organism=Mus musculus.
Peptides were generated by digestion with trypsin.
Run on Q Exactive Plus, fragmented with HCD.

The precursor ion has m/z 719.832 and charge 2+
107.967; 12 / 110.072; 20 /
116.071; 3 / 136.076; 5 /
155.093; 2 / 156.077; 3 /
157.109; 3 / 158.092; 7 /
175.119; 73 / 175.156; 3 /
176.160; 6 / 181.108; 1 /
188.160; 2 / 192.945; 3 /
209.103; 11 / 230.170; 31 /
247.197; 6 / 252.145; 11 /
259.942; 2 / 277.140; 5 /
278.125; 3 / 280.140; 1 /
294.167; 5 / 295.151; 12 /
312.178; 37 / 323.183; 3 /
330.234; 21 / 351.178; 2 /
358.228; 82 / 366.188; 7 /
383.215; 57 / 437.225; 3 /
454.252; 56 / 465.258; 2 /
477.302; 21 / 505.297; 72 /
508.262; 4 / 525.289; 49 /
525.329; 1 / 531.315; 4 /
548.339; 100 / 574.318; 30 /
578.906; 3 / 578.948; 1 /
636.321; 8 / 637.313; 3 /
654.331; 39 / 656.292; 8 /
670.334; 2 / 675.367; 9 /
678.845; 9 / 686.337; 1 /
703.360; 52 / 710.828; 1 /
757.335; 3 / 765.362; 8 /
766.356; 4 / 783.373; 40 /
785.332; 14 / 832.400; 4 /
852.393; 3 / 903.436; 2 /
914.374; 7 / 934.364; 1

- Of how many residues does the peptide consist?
  Length: 10 residues.

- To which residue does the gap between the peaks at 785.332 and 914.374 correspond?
  The distance between the peaks is 129.042, which fits the residue mass of glutamate (E), 129.043.

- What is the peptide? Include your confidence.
  1. [TMT6plex]-QFC[Trioxidation]EEAAAHR 90%

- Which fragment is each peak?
  175.119: y1; 312.178: y2; 383.215: y3; 454.252: y4; 525.289: y5; 654.331: y6; 783.373: y7; 934.364: y8; 358.228: b1; 505.297: b2; 656.292: b3; 785.332: b4; 914.374: b5; 157.109: y1-H2O; 158.092: y1-NH3; 294.167: y2-H2O; 295.151: y2-NH3; 366.188: y3-NH3; 437.225: y4-NH3; 508.262: y5-NH3; 636.321: y6-H2O; 765.362: y7-H2O; 330.234: a1; 477.302: a2; 757.335: a4; 710.828: parent-H2O²⁺; 181.108: AH-CO internal; 209.103: AH internal; 280.140: AAH internal; 351.178: AAAH internal; 110.072: immonium H; 230.170: tag ion